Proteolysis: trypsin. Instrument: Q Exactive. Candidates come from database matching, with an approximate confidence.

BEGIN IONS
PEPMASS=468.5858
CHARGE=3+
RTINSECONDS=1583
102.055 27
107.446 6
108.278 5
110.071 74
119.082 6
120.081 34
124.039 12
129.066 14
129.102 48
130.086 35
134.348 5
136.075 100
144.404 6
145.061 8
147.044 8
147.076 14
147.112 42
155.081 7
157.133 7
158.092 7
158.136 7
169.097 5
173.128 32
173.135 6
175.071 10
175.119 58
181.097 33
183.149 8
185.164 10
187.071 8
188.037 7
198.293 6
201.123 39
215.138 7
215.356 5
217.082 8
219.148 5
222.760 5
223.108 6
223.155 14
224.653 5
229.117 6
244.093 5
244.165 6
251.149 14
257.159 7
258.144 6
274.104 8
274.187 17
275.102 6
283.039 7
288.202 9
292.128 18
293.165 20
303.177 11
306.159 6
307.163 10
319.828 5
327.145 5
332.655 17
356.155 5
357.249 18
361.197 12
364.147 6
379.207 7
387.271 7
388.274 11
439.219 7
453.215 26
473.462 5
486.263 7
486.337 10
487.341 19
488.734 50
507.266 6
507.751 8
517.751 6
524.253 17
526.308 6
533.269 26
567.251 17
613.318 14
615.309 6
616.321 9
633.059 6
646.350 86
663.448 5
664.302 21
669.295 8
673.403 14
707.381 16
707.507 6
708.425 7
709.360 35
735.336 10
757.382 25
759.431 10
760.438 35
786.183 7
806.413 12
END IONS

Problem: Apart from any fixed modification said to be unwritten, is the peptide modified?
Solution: No reportable modification.

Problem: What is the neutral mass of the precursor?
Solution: From (m/z − 1.00728) × 3 we get 1402.736 Da.

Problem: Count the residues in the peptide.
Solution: 12 residues long.

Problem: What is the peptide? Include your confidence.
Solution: HLQPHYEAAPLK (confidence 99%)

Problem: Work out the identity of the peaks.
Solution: 136.075 is imm. Y, 110.071 is imm. H, 488.734 is b8++, 129.102 is y1-H2O, 147.112 is y1, 130.086 is y1-NH3, 102.055 is imm. E, 453.215 is b7++, 357.249 is y3, 524.253 is b9++, 223.155 is a2, 613.318 is b5, 251.149 is b2, 361.197 is b3-H2O, 307.163 is b5++, 669.295 is internal-PHYEAA, 379.207 is b3, 364.147 is internal-YEA

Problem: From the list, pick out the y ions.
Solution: y1 and y3.